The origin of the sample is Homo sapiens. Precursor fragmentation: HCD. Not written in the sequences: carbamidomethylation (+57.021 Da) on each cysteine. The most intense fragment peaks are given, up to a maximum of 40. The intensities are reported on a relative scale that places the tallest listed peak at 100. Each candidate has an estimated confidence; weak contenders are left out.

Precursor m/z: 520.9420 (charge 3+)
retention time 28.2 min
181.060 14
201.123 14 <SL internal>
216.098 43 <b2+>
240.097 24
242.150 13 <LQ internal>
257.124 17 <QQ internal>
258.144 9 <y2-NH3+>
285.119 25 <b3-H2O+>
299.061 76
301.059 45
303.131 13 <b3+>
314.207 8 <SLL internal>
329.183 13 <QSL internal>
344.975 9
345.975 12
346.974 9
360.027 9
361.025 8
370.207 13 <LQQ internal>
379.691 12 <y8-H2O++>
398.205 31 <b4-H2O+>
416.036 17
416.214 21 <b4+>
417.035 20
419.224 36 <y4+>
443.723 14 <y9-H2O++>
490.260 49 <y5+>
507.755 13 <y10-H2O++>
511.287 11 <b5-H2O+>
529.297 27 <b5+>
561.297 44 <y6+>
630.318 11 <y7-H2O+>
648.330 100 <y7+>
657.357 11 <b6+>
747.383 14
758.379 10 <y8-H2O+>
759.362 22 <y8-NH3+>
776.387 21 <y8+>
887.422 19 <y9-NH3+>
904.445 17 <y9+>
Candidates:
  SQSLLQQQSAAGSQK, probability 0.99
Mods: none | Chemical formula: C63H109N21O25 | Theoretical neutral mass: 1559.7903 Da | Mass error: +8.8 ppm | Matched intensity: 71% | Protein match: CUGBP Elav-like family member 2 (CELF2, O95319) | Protein positions: 403-417 | Taxon: Homo sapiens | Stretches of unproven order: S1-Q2, G12-K15